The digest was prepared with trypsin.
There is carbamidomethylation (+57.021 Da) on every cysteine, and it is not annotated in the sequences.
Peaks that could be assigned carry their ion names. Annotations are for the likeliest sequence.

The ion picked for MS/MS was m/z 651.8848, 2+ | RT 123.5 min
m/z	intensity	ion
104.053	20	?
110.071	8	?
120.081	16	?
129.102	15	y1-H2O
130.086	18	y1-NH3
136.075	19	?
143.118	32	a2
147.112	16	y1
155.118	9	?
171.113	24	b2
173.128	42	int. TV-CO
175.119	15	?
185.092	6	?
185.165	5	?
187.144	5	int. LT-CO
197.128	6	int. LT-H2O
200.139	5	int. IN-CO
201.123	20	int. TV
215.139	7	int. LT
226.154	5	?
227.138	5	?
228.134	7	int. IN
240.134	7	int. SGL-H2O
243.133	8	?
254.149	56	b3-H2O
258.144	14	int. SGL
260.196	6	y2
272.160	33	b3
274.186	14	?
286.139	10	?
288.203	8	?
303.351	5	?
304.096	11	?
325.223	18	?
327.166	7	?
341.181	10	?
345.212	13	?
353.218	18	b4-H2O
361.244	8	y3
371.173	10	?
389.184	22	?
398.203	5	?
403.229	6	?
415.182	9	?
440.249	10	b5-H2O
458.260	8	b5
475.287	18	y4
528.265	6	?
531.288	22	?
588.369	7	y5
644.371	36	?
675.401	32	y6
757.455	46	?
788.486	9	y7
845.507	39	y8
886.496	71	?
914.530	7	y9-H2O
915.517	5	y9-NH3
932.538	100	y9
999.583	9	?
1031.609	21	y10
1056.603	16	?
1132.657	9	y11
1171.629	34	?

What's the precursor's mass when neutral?
It comes to 1301.755 Da, via (m/z − 1.00728) × 2.

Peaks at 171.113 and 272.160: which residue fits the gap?
A gap of 101.047 fits threonine (T), residue mass 101.048.

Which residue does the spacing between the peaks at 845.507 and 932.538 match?
Gap of 87.031 observed, consistent with residue mass 87.032 for serine (S).

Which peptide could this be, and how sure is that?
GLTVSGLSINTLK
Estimated probability: 0.99
Runners-up: none

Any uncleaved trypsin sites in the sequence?
Missed sites: 0.

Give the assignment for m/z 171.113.
The peak at m/z 171.113 is b2: the first 2 residues (GL), charge 1+.